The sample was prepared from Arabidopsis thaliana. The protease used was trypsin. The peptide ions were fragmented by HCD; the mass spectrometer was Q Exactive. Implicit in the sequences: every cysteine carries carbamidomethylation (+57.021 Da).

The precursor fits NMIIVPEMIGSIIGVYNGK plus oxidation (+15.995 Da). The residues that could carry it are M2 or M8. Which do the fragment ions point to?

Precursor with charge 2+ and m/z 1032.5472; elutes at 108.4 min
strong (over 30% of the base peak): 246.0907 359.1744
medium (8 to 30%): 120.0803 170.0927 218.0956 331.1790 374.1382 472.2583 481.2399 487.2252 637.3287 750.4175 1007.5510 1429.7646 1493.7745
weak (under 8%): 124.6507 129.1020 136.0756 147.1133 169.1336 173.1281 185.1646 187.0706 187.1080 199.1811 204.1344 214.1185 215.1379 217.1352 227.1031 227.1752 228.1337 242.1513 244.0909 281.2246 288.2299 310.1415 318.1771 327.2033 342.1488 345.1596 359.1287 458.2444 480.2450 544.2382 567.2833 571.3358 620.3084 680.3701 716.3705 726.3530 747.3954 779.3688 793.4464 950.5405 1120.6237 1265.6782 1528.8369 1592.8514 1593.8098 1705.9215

The modification is placed on M8, which gives NMIIVPEM(ox)IGSIIGVYNGK. When tested against b2 at 246.0907, b3 at 359.1744 and b4 at 472.2583, the placement at M8 holds and the placement at M2 does not.

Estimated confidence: high
Labelled peaks: 147.1133 = y1, 204.1344 = y2, 318.1771 = y3, 481.2399 = y4, 637.3287 = y6, 750.4175 = y7, 950.5405 = y9, 1007.5510 = y10, 1120.6237 = y11, 1493.7745 = y14, 747.3954 = y14^2+, 1592.8514 = y15, 1705.9215 = y16, 246.0907 = b2, 359.1744 = b3, 472.2583 = b4, 571.3358 = b5, 129.1020 = y1-H2O, 187.1080 = y2-NH3, 620.3084 = y6-NH3, 1429.7646 = y14-CH4SO, 1528.8369 = y15-CH4SO, 342.1488 = b3-NH3, 218.0956 = a2, 331.1790 = a3, 199.1811 = internal II-CO, 227.1031 = internal PE, 227.1752 = internal II, 374.1382 = internal PEM(ox), 487.2252 = internal PEM(ox)I, 136.0756 = Imm-Y